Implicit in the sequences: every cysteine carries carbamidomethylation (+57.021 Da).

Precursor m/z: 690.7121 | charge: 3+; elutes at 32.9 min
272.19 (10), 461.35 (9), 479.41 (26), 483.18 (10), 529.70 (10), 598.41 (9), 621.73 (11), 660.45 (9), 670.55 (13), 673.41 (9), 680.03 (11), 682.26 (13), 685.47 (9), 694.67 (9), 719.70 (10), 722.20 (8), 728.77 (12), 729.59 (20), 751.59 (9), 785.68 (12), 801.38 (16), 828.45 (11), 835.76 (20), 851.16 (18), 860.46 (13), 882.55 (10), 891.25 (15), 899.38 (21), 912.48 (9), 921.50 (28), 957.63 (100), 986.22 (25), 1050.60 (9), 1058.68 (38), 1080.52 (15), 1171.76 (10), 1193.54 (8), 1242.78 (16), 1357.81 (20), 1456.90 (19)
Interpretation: VGDQTIVDALTPTVHTFKK
Assignment confidence: 99%
PTMs: none; Elemental formula: C93H152N24O29; Monoisotopic mass: 2069.1157 Da; Precursor mass error: -0.6 ppm; Share of listed intensity explained: 56%; Bond coverage: 11 of 18; Precursor neutral mass: 2069.114 Da
Assignments:
* 660.45 = y5
* 860.46 = y7
* 957.63 = y8
* 479.41 = y8²⁺
* 1058.68 = y9
* 529.70 = y9²⁺
* 1171.76 = y10
* 1242.78 = y11
* 621.73 = y11²⁺
* 1357.81 = y12
* 1456.90 = y13
* 785.68 = y14²⁺
* 986.22 = y18²⁺
* 272.19 = b3
* 828.45 = b8
* 670.55 = y12-H2O²⁺
* 891.25 = y16-H2O²⁺
* 483.18 = b5-H2O

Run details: Sample details: run type: fraction series; organism: Candidatus Nanohaloarchaeum antarcticus with Halorubrum lacusprofundi (enrichment co-culture); material: cells (whole cell protein extract); extract: SDS-PAGE gel slice, in-gel trypsin digest; fraction: gel slice below 52 kDa. Protein cleavage by trypsin. Data were collected on Orbitrap Fusion Lumos. Fragment tolerance: 0.5 m/z.